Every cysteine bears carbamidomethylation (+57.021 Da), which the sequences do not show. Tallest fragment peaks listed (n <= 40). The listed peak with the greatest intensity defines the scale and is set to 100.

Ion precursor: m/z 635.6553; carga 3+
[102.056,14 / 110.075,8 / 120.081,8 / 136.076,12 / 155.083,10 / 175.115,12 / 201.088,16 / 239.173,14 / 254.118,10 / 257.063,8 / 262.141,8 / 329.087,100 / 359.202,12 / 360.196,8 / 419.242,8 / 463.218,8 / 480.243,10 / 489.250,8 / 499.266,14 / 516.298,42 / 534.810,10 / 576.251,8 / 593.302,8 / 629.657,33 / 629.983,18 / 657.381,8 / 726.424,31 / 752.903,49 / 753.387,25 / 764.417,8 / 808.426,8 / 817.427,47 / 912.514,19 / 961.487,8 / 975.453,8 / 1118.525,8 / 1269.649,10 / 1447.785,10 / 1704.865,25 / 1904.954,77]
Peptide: EAAEGGQGHRWPLPPFR (high, 99%)
Modified residues: none
Theoretical neutral mass: 1903.9442 Da
Cleavages seen: 9 of 16
Order not shown by the fragments: E1-A2, G6-H9, P12-L13, P15-R17
Peak identities: a1 102.06 | F immonium 120.08 | b2 201.09 | b3-H2O 254.12 | y3 419.24 | y4-NH3 499.27 | y4 516.30 | y8^2+ 534.81 | precursor-H2O^3+ 629.66 | precursor-NH3^3+ 629.98 | y6 726.42 | y13^2+ 752.90 | y14-H2O^2+ 808.43 | y14^2+ 817.43 | y7 912.51 | b10-H2O 975.45 | y12 1447.79 | y15 1704.87 | precursor 1904.95

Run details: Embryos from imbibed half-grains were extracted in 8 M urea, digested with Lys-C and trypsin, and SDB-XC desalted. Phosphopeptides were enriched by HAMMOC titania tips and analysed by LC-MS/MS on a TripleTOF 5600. The peptides result from digestion with trypsin. Spectrometer: TripleTOF 5600.